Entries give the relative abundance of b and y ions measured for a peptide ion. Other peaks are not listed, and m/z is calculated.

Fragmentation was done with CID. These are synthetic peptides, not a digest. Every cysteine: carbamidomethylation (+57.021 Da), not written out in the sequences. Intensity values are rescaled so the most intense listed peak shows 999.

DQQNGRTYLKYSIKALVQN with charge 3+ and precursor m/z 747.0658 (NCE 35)
* 244.0928 -> 68 [b2]
* 261.1194 -> 46 [y2]
* 350.1621 -> 5 [b6^2]
* 360.1878 -> 32 [y3]
* 372.1514 -> 37 [b3]
* 393.2476 -> 9 [y7^2]
* 400.6859 -> 10 [b7^2]
* 473.2718 -> 25 [y4]
* 482.2176 -> 37 [b8^2]
* 486.1943 -> 47 [b4]
* 518.2953 -> 33 [y9^2]
* 538.7596 -> 47 [b9^2]
* 543.2158 -> 27 [b5]
* 544.3090 -> 41 [y5]
* 582.3428 -> 61 [y10^2]
* 602.8071 -> 67 [b10^2]
* 672.4039 -> 181 [y6]
* 684.3387 -> 285 [b11^2]
* 699.3169 -> 59 [b6]
* 720.4165 -> 136 [y12^2]
* 727.8548 -> 156 [b12^2]
* 770.9403 -> 57 [y13^2]
* 784.3968 -> 99 [b13^2]
* 785.4880 -> 88 [y7]
* 800.3646 -> 38 [b7]
* 848.4443 -> 172 [b14^2]
* 872.5200 -> 170 [y8]
* 877.5016 -> 73 [y15^2]
* 883.9628 -> 101 [b15^2]
* 934.5231 -> 86 [y16^2]
* 940.5049 -> 412 [b16^2]
* 963.4279 -> 110 [b8]
* 990.0391 -> 999 [b17^2]
* 998.5524 -> 141 [y17^2]
* 1035.5834 -> 225 [y9]
* 1054.0684 -> 644 [b18^2]
* 1062.5817 -> 42 [y18^2]
* 1076.5120 -> 294 [b9]
* 1163.6783 -> 38 [y10]
* 1204.6069 -> 58 [b10]
* 1276.7623 -> 10 [y11]
* 1367.6703 -> 13 [b11]
* 1439.8257 -> 2 [y12]
* 1454.7023 -> 3 [b12]
* 1567.7864 -> 3 [b13]
* 1695.8813 -> 1 [b14]
* 1696.9745 -> 1 [y14]

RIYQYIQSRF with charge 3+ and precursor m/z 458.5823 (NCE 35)
* 166.0863 -> 27 [y1]
* 217.1315 -> 1 [b3^2]
* 269.1426 -> 62 [y4^2]
* 270.1924 -> 4 [b2]
* 281.1608 -> 35 [b4^2]
* 322.1874 -> 16 [y2]
* 325.6847 -> 113 [y5^2]
* 362.6925 -> 296 [b5^2]
* 407.2163 -> 27 [y6^2]
* 409.2194 -> 171 [y3]
* 419.2345 -> 561 [b6^2]
* 433.2558 -> 17 [b3]
* 471.2456 -> 3 [y7^2]
* 483.2638 -> 89 [b7^2]
* 526.7798 -> 23 [b8^2]
* 537.2780 -> 999 [y4]
* 552.7773 -> 2 [y8^2]
* 561.3143 -> 193 [b4]
* 604.8304 -> 262 [b9^2]
* 609.3193 -> 1 [y9^2]
* 650.3621 -> 104 [y5]
* 724.3777 -> 618 [b5]
* 813.4254 -> 20 [y6]
* 837.4617 -> 39 [b6]
* 941.4839 -> 1 [y7]
* 965.5203 -> 1 [b7]

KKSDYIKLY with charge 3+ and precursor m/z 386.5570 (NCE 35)
* 129.1022 -> 124 [b2^2]
* 182.0812 -> 999 [y1]
* 212.1337 -> 9 [y3^2]
* 230.1317 -> 225 [b4^2]
* 257.1972 -> 15 [b2]
* 268.6758 -> 116 [y4^2]
* 295.1652 -> 239 [y2]
* 311.6634 -> 99 [b5^2]
* 344.2292 -> 50 [b3]
* 350.2074 -> 253 [y5^2]
* 368.2054 -> 331 [b6^2]
* 407.7209 -> 10 [y6^2]
* 423.2602 -> 523 [y3]
* 432.2529 -> 42 [b7^2]
* 451.2369 -> 35 [y7^2]
* 459.2562 -> 56 [b4]
* 488.7949 -> 940 [b8^2]
* 515.2844 -> 135 [y8^2]
* 536.3442 -> 438 [y4]
* 622.3195 -> 19 [b5]
* 699.4076 -> 313 [y5]
* 735.4036 -> 26 [b6]
* 814.4345 -> 1 [y6]
* 863.4985 -> 4 [b7]
* 901.4666 -> 3 [y7]

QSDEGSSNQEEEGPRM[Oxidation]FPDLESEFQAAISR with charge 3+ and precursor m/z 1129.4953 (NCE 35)
* 323.1876 -> 5 [y6^2]
* 331.1248 -> 14 [b3]
* 375.2350 -> 100 [y3]
* 396.7218 -> 6 [y7^2]
* 446.2722 -> 146 [y4]
* 460.1674 -> 55 [b4]
* 461.2431 -> 20 [y8^2]
* 517.1889 -> 249 [b5]
* 517.3093 -> 249 [y5]
* 569.2804 -> 138 [y10^2]
* 604.2209 -> 39 [b6]
* 645.3679 -> 205 [y6]
* 683.3359 -> 16 [y12^2]
* 691.2529 -> 32 [b7]
* 731.8622 -> 379 [y13^2]
* 792.4363 -> 483 [y7]
* 805.2958 -> 125 [b8]
* 805.3965 -> 125 [y14^2]
* 815.8324 -> 30 [b15^2]
* 878.9142 -> 65 [y15^2]
* 889.3501 -> 2 [b16^2]
* 921.4789 -> 254 [y8]
* 933.3544 -> 56 [b9]
* 962.8843 -> 118 [b17^2]
* 1008.5109 -> 920 [y9]
* 1011.4107 -> 71 [b18^2]
* 1062.3971 -> 102 [b10]
* 1098.5232 -> 663 [y19^2]
* 1137.5535 -> 299 [y10]
* 1189.9875 -> 72 [b21^2]
* 1191.4396 -> 63 [b11]
* 1233.5035 -> 70 [b22^2]
* 1250.6376 -> 718 [y11]
* 1298.0248 -> 57 [b23^2]
* 1320.4822 -> 185 [b12]
* 1365.6644 -> 128 [y12]
* 1377.5037 -> 101 [b13]
* 1462.7173 -> 999 [y13]
* 1464.1593 -> 965 [y26^2]
* 1471.1068 -> 48 [b26^2]
* 1563.1675 -> 66 [b28^2]
* 1586.1940 -> 57 [y28^2]
* 1606.6835 -> 1 [b29^2]
* 1609.7856 -> 99 [y14]
* 1630.6576 -> 44 [b15]
* 1756.8210 -> 33 [y15]
* 1912.9221 -> 5 [y16]
* 1924.7614 -> 25 [b17]

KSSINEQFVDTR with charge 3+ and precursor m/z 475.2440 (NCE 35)
* 152.0868 -> 2 [b3^2]
* 175.1190 -> 25 [y1]
* 196.1004 -> 5 [y3^2]
* 216.1343 -> 30 [b2]
* 245.6346 -> 180 [y4^2]
* 265.6503 -> 7 [b5^2]
* 276.1666 -> 121 [y2]
* 303.1663 -> 14 [b3]
* 319.1689 -> 312 [y5^2]
* 330.1716 -> 132 [b6^2]
* 383.1981 -> 112 [y6^2]
* 391.1936 -> 763 [y3]
* 394.2009 -> 703 [b7^2]
* 416.2504 -> 123 [b4]
* 447.7194 -> 101 [y7^2]
* 467.7351 -> 314 [b8^2]
* 490.2620 -> 999 [y4]
* 504.7409 -> 55 [y8^2]
* 517.2693 -> 443 [b9^2]
* 530.2933 -> 101 [b5]
* 561.2829 -> 17 [y9^2]
* 574.7828 -> 60 [b10^2]
* 604.7990 -> 75 [y10^2]
* 625.3066 -> 37 [b11^2]
* 637.3304 -> 759 [y5]
* 648.3149 -> 25 [y11^2]
* 659.3359 -> 228 [b6]
* 765.3890 -> 41 [y6]
* 787.3945 -> 230 [b7]
* 894.4316 -> 4 [y7]
* 934.4629 -> 134 [b8]
* 1033.5312 -> 3 [b9]

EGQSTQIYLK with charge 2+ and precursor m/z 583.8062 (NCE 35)
* 187.0713 -> 6 [b2]
* 260.1969 -> 288 [y2]
* 315.1299 -> 60 [b3]
* 332.7050 -> 3 [y5^2]
* 383.2289 -> 4 [y6^2]
* 402.1619 -> 51 [b4]
* 423.2602 -> 999 [y3]
* 490.7742 -> 228 [y8^2]
* 503.2096 -> 25 [b5]
* 519.2849 -> 39 [y9^2]
* 536.3442 -> 418 [y4]
* 631.2682 -> 36 [b6]
* 664.4028 -> 752 [y5]
* 744.3522 -> 94 [b7]
* 765.4505 -> 495 [y6]
* 852.4825 -> 638 [y7]
* 907.4156 -> 82 [b8]
* 980.5411 -> 19 [y8]
* 1020.4996 -> 177 [b9]
* 1037.5626 -> 11 [y9]

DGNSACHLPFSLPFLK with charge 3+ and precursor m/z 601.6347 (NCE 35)
* 173.0557 -> 8 [b2]
* 252.6627 -> 11 [y4^2]
* 260.1969 -> 16 [y2]
* 287.0986 -> 51 [b3]
* 309.2047 -> 8 [y5^2]
* 352.7207 -> 10 [y6^2]
* 371.6323 -> 4 [b7^2]
* 374.1306 -> 99 [b4]
* 407.2653 -> 5 [y3]
* 426.2549 -> 2 [y7^2]
* 428.1743 -> 120 [b8^2]
* 445.1678 -> 50 [b5]
* 474.7813 -> 999 [y8^2]
* 476.7007 -> 141 [b9^2]
* 504.3181 -> 414 [y4]
* 531.3233 -> 80 [y9^2]
* 550.2349 -> 238 [b10^2]
* 593.7509 -> 74 [b11^2]
* 617.4021 -> 105 [y5]
* 650.2930 -> 102 [b12^2]
* 679.8681 -> 579 [y11^2]
* 704.4341 -> 441 [y6]
* 715.3867 -> 637 [y12^2]
* 742.2573 -> 30 [b7]
* 758.9027 -> 785 [y13^2]
* 772.3536 -> 11 [b14^2]
* 815.9241 -> 220 [y14^2]
* 828.8956 -> 60 [b15^2]
* 844.4349 -> 10 [y15^2]
* 851.5026 -> 221 [y7]
* 855.3414 -> 245 [b8]
* 948.5553 -> 334 [y8]
* 952.3942 -> 2 [b9]
* 1061.6394 -> 7 [y9]
* 1099.4625 -> 11 [b10]
* 1186.4946 -> 3 [b11]
* 1198.6982 -> 3 [y10]
* 1299.5786 -> 3 [b12]

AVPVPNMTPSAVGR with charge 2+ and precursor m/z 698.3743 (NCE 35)
* 232.1404 -> 3 [y2]
* 268.1656 -> 12 [b3]
* 331.2088 -> 2 [y3]
* 344.1928 -> 1 [y7^2]
* 367.2340 -> 29 [b4]
* 402.2459 -> 1 [y4]
* 464.2867 -> 1 [b5]
* 466.7346 -> 1 [y9^2]
* 489.2780 -> 1 [y5]
* 515.2609 -> 226 [y10^2]
* 564.7952 -> 2 [y11^2]
* 578.3297 -> 2 [b6]
* 586.3307 -> 24 [y6]
* 613.3215 -> 999 [y12^2]
* 662.8557 -> 4 [y13^2]
* 687.3784 -> 16 [y7]
* 709.3702 -> 3 [b7]
* 810.4178 -> 9 [b8]
* 818.4189 -> 6 [y8]
* 907.4706 -> 1 [b9]
* 932.4619 -> 6 [y9]
* 994.5026 -> 2 [b10]
* 1029.5146 -> 263 [y10]
* 1065.5398 -> 1 [b11]
* 1128.5830 -> 5 [y11]
* 1164.6082 -> 5 [b12]
* 1221.6296 -> 1 [b13]
* 1225.6357 -> 21 [y12]

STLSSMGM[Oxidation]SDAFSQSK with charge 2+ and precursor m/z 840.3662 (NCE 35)
* 302.1711 -> 3 [b3]
* 362.2034 -> 57 [y3]
* 389.2031 -> 78 [b4]
* 435.2036 -> 11 [y8^2]
* 449.2354 -> 576 [y4]
* 476.2351 -> 47 [b5]
* 537.2321 -> 75 [y10^2]
* 596.3038 -> 377 [y5]
* 602.7523 -> 21 [y11^2]
* 607.2756 -> 123 [b6]
* 646.2683 -> 125 [y12^2]
* 664.2971 -> 39 [b7]
* 667.3409 -> 251 [y6]
* 689.7843 -> 278 [y13^2]
* 746.3264 -> 551 [y14^2]
* 782.3679 -> 236 [y7]
* 811.3325 -> 276 [b8]
* 869.4000 -> 470 [y8]
* 898.3645 -> 51 [b9]
* 1013.3914 -> 132 [b10]
* 1016.4354 -> 179 [y9]
* 1073.4568 -> 999 [y10]
* 1084.4286 -> 143 [b11]
* 1204.4973 -> 303 [y11]
* 1231.4969 -> 247 [b12]
* 1291.5293 -> 287 [y12]
* 1318.5289 -> 70 [b13]
* 1378.5614 -> 187 [y13]
* 1446.5875 -> 102 [b14]
* 1491.6454 -> 17 [y14]
* 1533.6196 -> 68 [b15]

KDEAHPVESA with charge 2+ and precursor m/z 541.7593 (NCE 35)
* 177.0870 -> 26 [y2]
* 244.1292 -> 102 [b2]
* 306.1296 -> 102 [y3]
* 444.2089 -> 156 [b4]
* 453.7194 -> 804 [b8^2]
* 497.2354 -> 459 [b9^2]
* 502.2508 -> 999 [y5]
* 581.2678 -> 958 [b5]
* 639.3097 -> 145 [y6]
* 710.3468 -> 163 [y7]
* 777.3890 -> 315 [b7]
* 839.3893 -> 55 [y8]
* 906.4316 -> 26 [b8]
* 954.4163 -> 229 [y9]

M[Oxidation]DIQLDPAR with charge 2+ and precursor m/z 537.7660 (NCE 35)
* 175.1190 -> 37 [y1]
* 229.6215 -> 3 [y4^2]
* 246.1561 -> 13 [y2]
* 263.0696 -> 304 [b2]
* 343.2088 -> 818 [y3]
* 350.1928 -> 10 [y6^2]
* 376.1537 -> 701 [b3]
* 406.7349 -> 45 [y7^2]
* 458.2358 -> 582 [y4]
* 504.2122 -> 251 [b4]
* 571.3198 -> 576 [y5]
* 617.2963 -> 354 [b5]
* 699.3784 -> 999 [y6]
* 732.3232 -> 536 [b6]
* 812.4625 -> 271 [y7]
* 829.3760 -> 7 [b7]
* 900.4131 -> 56 [b8]
* 927.4894 -> 22 [y8]

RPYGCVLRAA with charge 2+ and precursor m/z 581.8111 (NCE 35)
* 254.1611 -> 28 [b2]
* 317.1932 -> 18 [y3]
* 345.1918 -> 5 [y6^2]
* 367.1761 -> 6 [b6^2]
* 417.2245 -> 15 [b3]
* 423.7182 -> 31 [b7^2]
* 430.2773 -> 20 [y4]
* 455.2342 -> 9 [y8^2]
* 474.2459 -> 38 [b4]
* 501.7687 -> 373 [b8^2]
* 503.7606 -> 93 [y9^2]
* 529.3456 -> 28 [y5]
* 537.2873 -> 999 [b9^2]
* 634.2766 -> 36 [b5]
* 689.3763 -> 22 [y6]
* 733.3450 -> 115 [b6]
* 746.3978 -> 60 [y7]
* 846.4291 -> 100 [b7]
* 909.4611 -> 47 [y8]
* 1002.5302 -> 3 [b8]
* 1006.5139 -> 255 [y9]
* 1073.5673 -> 1 [b9]

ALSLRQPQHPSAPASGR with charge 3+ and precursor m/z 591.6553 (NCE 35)
* 175.1190 -> 16 [y1]
* 185.1284 -> 25 [b2]
* 195.6084 -> 7 [y4^2]
* 232.1404 -> 5 [y2]
* 244.1348 -> 40 [y5^2]
* 271.1765 -> 4 [b5^2]
* 272.1605 -> 16 [b3]
* 319.1725 -> 21 [y3]
* 323.1694 -> 4 [y7^2]
* 335.2057 -> 22 [b6^2]
* 371.6957 -> 220 [y8^2]
* 390.2096 -> 23 [y4]
* 440.2252 -> 134 [y9^2]
* 447.7614 -> 63 [b8^2]
* 487.2623 -> 277 [y5]
* 504.2545 -> 24 [y10^2]
* 516.2909 -> 528 [b9^2]
* 541.3456 -> 97 [b5]
* 552.7809 -> 106 [y11^2]
* 558.2994 -> 150 [y6]
* 608.3333 -> 68 [b11^2]
* 643.8518 -> 82 [b12^2]
* 645.3315 -> 188 [y7]
* 669.4042 -> 88 [b6]
* 692.3782 -> 44 [b13^2]
* 694.8607 -> 120 [y13^2]
* 727.8968 -> 106 [b14^2]
* 742.3842 -> 999 [y8]
* 751.4028 -> 77 [y14^2]
* 766.4570 -> 70 [b7]
* 799.9235 -> 107 [b16^2]
* 851.4608 -> 29 [y16^2]
* 879.4431 -> 50 [y9]
* 894.5156 -> 324 [b8]
* 1007.5017 -> 11 [y10]
* 1031.5745 -> 253 [b9]
* 1104.5544 -> 6 [y11]
* 1128.6272 -> 9 [b10]
* 1215.6593 -> 1 [b11]

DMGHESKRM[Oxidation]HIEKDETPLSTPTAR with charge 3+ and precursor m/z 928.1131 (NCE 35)
* 273.1557 -> 7 [y5^2]
* 304.0962 -> 8 [b3]
* 347.2037 -> 9 [y3]
* 373.2138 -> 2 [y7^2]
* 441.1551 -> 45 [b4]
* 444.2565 -> 93 [y4]
* 471.2165 -> 37 [b8^2]
* 536.7853 -> 20 [y10^2]
* 544.7343 -> 5 [b9^2]
* 545.3042 -> 30 [y5]
* 570.1977 -> 120 [b5]
* 594.2988 -> 15 [y11^2]
* 613.2637 -> 105 [b10^2]
* 632.3362 -> 95 [y6]
* 657.2297 -> 37 [b6]
* 658.3463 -> 54 [y12^2]
* 669.8057 -> 100 [b11^2]
* 722.8676 -> 26 [y13^2]
* 734.3270 -> 242 [b12^2]
* 745.4203 -> 32 [y7]
* 785.3246 -> 85 [b7]
* 798.3745 -> 236 [b13^2]
* 842.4730 -> 999 [y8]
* 847.9390 -> 180 [y15^2]
* 855.8879 -> 365 [b14^2]
* 920.4092 -> 89 [b15^2]
* 941.4258 -> 55 [b8]
* 943.5208 -> 316 [y9]
* 970.9331 -> 253 [b16^2]
* 999.5073 -> 109 [y17^2]
* 1019.4595 -> 17 [b17^2]
* 1063.5548 -> 66 [y18^2]
* 1072.5634 -> 578 [y10]
* 1076.0015 -> 100 [b18^2]
* 1088.4612 -> 52 [b9]
* 1107.0708 -> 154 [y19^2]
* 1119.5176 -> 20 [b19^2]
* 1170.0414 -> 63 [b20^2]
* 1171.5920 -> 99 [y20^2]
* 1187.5902 -> 320 [y11]
* 1218.5677 -> 4 [b21^2]
* 1225.5201 -> 25 [b10]
* 1269.0916 -> 29 [b22^2]
* 1304.6101 -> 52 [b23^2]
* 1315.6852 -> 225 [y12]
* 1334.1525 -> 8 [y23^2]
* 1338.6041 -> 35 [b11]
* 1444.7278 -> 142 [y13]
* 1467.6467 -> 26 [b12]
* 1557.8119 -> 54 [y14]
* 1841.9062 -> 4 [y16]